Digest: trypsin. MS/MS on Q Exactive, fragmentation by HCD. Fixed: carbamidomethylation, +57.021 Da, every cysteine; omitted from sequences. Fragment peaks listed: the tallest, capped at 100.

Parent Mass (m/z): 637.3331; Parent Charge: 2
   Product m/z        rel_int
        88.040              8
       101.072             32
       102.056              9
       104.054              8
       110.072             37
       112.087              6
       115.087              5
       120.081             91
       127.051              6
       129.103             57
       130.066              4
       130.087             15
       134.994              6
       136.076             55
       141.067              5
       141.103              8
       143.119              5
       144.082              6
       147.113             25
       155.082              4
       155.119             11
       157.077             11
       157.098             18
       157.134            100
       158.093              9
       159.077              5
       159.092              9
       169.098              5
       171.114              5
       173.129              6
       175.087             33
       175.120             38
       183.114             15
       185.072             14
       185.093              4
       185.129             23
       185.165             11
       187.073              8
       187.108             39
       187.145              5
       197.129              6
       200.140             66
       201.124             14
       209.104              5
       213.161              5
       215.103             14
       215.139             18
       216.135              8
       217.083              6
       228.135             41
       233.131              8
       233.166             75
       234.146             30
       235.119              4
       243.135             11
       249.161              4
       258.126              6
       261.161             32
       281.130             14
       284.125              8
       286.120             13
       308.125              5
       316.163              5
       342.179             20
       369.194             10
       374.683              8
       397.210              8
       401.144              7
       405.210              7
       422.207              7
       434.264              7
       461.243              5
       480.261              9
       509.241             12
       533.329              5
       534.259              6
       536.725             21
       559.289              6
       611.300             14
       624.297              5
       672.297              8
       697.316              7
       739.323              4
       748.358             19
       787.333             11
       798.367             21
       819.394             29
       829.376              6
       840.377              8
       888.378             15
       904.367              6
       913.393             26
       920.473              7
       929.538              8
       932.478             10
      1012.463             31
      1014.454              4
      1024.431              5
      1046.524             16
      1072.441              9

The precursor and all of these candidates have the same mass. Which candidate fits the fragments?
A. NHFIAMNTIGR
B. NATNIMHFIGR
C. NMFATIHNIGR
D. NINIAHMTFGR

Final answer: D, NINIAHMTFGR.

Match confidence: almost certain
Fragment matches: y1 = 175.120; y4 = 480.261; y5 = 611.300; y6 = 748.358; y6++ = 374.683; y7 = 819.394; y8 = 932.478; y9 = 1046.524; b2 = 228.135; b3 = 342.179; y1-NH3 = 158.093; a2 = 200.140; Imm-M = 104.054; Imm-H = 110.072; Imm-R-NH3 = 112.087; Imm-F = 120.081
Likely interfering peptide: FLVDTYETER (2+), giving b2 = 261.161; y3 = 405.210; y5 = 697.316; y6 = 798.367; y7 = 913.393; y8 = 1012.463